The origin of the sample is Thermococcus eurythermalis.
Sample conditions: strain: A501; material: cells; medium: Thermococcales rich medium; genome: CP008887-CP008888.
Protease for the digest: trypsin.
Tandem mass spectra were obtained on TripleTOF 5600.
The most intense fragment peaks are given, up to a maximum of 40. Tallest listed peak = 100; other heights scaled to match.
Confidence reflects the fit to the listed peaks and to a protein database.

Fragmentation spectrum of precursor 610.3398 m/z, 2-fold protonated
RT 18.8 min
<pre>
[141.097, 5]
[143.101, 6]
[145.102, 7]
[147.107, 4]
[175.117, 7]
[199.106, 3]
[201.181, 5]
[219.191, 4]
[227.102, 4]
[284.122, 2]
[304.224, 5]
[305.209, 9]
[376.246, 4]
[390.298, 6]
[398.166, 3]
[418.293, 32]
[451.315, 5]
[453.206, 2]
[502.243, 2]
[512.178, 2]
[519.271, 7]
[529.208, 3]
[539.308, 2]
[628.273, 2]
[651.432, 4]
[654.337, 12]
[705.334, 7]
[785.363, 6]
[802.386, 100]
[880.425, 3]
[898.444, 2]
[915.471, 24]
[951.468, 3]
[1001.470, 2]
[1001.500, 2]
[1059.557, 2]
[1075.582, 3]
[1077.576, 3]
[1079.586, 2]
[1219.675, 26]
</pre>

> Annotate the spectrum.
175.117 y1 +R; 519.271 y4 +NMV; 705.334 y6 +GE; 802.386 y7 +P; 418.293 b1 +[+304.2054]-I; 502.243 y4-NH3; 785.363 y7-NH3; 390.298 a1; 1219.675 prec; 284.122 int. PGE; 398.166 int. PGEN; 529.208 int. PGENM; 628.273 int. PGENMV

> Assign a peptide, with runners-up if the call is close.
[+304.2054]-IPGENMVR, 98%